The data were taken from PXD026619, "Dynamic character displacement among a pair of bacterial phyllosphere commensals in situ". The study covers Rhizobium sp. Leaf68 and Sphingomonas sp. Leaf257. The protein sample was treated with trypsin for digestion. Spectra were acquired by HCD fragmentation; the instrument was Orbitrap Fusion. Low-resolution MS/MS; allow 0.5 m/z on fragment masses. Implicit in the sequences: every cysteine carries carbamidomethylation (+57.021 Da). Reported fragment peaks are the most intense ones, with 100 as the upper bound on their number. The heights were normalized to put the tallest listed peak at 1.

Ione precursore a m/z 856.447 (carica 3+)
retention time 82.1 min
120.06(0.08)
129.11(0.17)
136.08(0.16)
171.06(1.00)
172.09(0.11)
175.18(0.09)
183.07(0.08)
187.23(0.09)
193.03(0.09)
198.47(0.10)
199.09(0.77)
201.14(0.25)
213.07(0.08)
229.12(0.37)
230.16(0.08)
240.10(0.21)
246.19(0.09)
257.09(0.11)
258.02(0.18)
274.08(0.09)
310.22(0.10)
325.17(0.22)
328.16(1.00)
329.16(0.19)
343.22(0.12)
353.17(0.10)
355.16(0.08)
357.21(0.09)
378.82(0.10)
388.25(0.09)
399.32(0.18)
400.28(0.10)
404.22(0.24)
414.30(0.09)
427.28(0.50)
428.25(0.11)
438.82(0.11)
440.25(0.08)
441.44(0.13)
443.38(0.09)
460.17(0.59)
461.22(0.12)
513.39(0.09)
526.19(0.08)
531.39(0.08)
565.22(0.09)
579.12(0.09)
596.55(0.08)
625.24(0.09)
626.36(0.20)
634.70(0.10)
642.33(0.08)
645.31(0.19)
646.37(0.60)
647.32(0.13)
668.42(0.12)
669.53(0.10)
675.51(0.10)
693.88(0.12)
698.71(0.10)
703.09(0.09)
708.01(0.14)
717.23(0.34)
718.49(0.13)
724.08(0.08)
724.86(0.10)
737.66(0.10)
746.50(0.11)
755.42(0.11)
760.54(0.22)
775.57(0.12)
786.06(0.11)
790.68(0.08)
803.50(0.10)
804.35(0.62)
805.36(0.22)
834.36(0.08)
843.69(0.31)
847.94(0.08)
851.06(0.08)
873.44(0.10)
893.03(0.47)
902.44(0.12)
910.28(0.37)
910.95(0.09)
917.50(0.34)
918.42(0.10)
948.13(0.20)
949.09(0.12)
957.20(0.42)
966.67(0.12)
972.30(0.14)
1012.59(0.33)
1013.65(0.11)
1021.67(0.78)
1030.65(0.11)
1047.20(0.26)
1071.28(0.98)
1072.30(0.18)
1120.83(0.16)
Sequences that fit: {"VVEVVEQVDDYYKQIDLKGAEK": "confident, 99%"}
Chemical formula: C115H183N27O39 | Calculated monoisotopic mass: 2566.3166 Da | Protein: Transcription termination/antitermination protein NusA (nusA, A0A7Y7URZ5) | Location: 68-89 | Residues the ladder does not order: D10-Q14, L17-K18, G19-K22
Identified fragments: y(4) = 404.22, y(6) +LK = 645.31, y(7) +D = 760.54, y(8) +I = 873.44, y(13)^2+ = 786.06, y(14)^2+ +D = 843.69, y(15)^2+ +V = 893.03, y(16)^2+ +Q = 957.20, y(17)^2+ +E = 1021.67, y(18)^2+ +V = 1071.28, y(19)^2+ +V = 1120.83, b(2) +VV = 199.09, b(3) +E = 328.16, b(4) +V = 427.28, b(14)^2+ = 847.94, y(1)-H2O = 129.11, y(14)-H2O^2+ = 834.36, b(3)-H2O = 310.22, a(2) = 171.06, a(7) = 755.42, imm. Y = 136.08, b(4) M+1 = 428.25